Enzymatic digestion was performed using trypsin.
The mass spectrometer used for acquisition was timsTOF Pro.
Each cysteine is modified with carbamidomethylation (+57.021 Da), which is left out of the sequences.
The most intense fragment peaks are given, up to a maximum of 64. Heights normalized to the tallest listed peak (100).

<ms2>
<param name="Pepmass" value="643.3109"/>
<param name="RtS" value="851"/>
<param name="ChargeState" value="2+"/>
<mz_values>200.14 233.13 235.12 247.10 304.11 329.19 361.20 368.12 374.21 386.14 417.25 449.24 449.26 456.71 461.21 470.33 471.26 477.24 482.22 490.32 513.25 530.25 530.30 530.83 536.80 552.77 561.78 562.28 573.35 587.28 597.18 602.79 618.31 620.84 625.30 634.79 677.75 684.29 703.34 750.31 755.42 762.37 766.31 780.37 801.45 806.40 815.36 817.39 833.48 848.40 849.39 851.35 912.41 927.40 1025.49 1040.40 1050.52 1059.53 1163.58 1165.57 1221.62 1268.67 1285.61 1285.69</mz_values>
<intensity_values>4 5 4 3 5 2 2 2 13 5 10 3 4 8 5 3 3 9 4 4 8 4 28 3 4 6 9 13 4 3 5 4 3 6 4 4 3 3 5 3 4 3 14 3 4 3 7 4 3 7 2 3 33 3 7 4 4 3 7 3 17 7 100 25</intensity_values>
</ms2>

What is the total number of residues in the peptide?
Number of residues: 11.

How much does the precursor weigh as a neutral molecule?
With 1.00728 as the proton mass, (m/z − 1.00728) × 2 = 1284.607 Da.

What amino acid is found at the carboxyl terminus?
That is lysine (K).

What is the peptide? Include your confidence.
YPLPGM(+15.99)YSDVK (high)

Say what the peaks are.
a2	233.13
y3	361.20
GM(+15.99)Y internal	368.12
b3	374.21
y8++	456.71
b4	471.26
y9++	513.25
y10-H2O++	552.77
y10++	561.78
p-NH3++	634.79
y7	815.36
y8	912.41
y9	1025.49
p	1285.61

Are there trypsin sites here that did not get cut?
No.